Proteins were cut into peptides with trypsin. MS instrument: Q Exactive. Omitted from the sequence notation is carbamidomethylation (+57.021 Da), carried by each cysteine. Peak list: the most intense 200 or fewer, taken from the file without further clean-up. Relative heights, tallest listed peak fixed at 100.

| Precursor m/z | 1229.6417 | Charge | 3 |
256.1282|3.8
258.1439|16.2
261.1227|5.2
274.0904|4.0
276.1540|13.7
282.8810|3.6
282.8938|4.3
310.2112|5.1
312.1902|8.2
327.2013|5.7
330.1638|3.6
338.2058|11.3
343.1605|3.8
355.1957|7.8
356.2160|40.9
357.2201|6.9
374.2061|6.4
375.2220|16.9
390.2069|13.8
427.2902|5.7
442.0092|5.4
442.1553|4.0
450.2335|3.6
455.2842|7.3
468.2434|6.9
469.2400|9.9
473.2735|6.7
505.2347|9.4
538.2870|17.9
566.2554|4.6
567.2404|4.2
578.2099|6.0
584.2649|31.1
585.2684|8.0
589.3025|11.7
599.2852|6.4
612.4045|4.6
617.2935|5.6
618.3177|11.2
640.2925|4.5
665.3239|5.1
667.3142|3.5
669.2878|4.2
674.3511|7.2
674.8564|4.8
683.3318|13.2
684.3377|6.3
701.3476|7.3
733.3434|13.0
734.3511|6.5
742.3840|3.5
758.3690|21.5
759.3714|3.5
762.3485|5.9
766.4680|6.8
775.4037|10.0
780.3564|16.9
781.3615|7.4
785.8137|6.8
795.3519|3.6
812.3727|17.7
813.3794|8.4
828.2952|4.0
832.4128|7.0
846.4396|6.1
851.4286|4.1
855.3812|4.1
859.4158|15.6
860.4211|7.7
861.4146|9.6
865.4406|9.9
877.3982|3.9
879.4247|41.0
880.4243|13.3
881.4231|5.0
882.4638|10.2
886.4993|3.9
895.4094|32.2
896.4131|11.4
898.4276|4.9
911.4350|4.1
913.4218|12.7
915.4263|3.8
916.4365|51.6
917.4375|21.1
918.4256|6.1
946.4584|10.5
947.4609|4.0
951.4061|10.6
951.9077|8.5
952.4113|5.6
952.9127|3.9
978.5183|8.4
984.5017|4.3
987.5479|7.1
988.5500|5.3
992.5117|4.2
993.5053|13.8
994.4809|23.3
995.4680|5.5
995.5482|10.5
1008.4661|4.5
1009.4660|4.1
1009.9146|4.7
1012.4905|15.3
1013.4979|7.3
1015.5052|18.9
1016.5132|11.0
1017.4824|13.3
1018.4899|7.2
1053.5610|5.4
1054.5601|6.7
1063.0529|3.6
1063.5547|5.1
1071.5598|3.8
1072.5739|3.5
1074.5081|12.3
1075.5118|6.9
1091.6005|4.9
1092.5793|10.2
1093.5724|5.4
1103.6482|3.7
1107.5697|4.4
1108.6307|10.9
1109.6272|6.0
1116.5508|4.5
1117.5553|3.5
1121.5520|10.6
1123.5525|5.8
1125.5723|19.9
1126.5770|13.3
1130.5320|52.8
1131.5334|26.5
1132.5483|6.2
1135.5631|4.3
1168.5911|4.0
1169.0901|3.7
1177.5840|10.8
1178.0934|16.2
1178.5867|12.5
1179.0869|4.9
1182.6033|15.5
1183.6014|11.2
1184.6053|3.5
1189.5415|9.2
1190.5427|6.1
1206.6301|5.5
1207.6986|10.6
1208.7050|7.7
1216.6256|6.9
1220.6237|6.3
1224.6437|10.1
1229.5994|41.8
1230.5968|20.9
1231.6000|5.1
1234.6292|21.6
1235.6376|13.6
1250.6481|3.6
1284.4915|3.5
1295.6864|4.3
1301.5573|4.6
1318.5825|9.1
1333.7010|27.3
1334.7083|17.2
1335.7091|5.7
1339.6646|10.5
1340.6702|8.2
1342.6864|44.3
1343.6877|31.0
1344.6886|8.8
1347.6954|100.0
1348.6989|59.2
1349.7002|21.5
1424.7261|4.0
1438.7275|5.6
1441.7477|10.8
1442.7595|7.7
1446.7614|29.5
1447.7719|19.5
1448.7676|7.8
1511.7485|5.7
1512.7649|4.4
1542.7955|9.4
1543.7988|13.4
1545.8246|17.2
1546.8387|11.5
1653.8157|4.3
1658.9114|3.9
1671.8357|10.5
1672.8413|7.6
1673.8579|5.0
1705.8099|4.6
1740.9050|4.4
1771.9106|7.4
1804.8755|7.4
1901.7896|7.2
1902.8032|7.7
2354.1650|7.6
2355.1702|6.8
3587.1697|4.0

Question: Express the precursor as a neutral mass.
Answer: 3685.903 Da, found by subtracting 1.00728 from the m/z and multiplying the difference by 3.

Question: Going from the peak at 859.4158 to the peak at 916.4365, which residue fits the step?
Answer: The match is glycine (G): gap 57.0207, residue mass 57.0215.

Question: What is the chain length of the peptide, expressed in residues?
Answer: Peptide length = 34 residues.

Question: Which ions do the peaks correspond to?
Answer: 276.1540 [y_2], 375.2220 [y_3], 538.2870 [y_4], 701.3476 [y_5], 758.3690 [y_6], 859.4158 [y_7], 916.4365 [y_8], 1015.5052 [y_9], 1130.5320 [y_10], 1342.6864 [y_12], 1441.7477 [y_13], 1542.7955 [y_14], 1671.8357 [y_15], 2354.1650 [y_22], 1177.5840 [y_22^2], 356.2160 [b_3], 455.2842 [b_4], 766.4680 [b_7], 1234.6292 [b_11], 1333.7010 [b_12], 258.1439 [y_2-H2O], 683.3318 [y_5-H2O], 898.4276 [y_8-H2O], 1424.7261 [y_13-NH3], 1653.8157 [y_15-H2O], 1168.5911 [y_22-H2O^2], 338.2058 [b_3-H2O], 1053.5610 [b_10-H2O], 1216.6256 [b_11-H2O], 427.2902 [a_4], 1206.6301 [a_11], 310.2112 [LVP internal], 312.1902 [PLT internal], 330.1638 [VET internal], 343.1605 [LND internal], 355.1957 [PGSL internal], 469.2400 [PGSLN internal], 584.2649 [PGSLND internal], 617.2935 [PLTSSM internal], 357.2201 [b_3 13C], 585.2684 [PGSLND internal 13C], 684.3377 [y_5-H2O 13C], 759.3714 [y_6 13C], 860.4211 [y_7 13C], 917.4375 [y_8 13C], 1016.5132 [y_9 13C], 1054.5601 [b_10-H2O 13C], 1131.5334 [y_10 13C], 1169.0901 [y_22-H2O^2 13C], 1178.0934 [y_22^2 13C], 1178.5867 [y_22^2 13C2], 1179.0869 [y_22^2 13C3], 1235.6376 [b_11 13C], 1334.7083 [b_12 13C], 1335.7091 [b_12 13C2], 1343.6877 [y_12 13C], 1344.6886 [y_12 13C2], 1442.7595 [y_13 13C], 1543.7988 [y_14 13C], 1672.8413 [y_15 13C], 1673.8579 [y_15 13C2], 2355.1702 [y_22 13C]

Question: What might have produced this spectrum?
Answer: ELLVPLTSSMYVPGSLNDVETVLVDVGTGYYVEK (0.90)

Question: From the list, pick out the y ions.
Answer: y2, y3, y4, y5, y6, y7, y8, y9, y10, y12, y13, y14, y15 and y22.

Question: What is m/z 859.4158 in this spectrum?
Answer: Identity of m/z 859.4158: y_7 - the last 7 residues (TGYYVEK), charge 1+.

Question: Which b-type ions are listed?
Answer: b3, b4, b7, b11 and b12.

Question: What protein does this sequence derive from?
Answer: Prefoldin subunit 5 (PFDN5, A0A671W2N2), residues 59 to 92.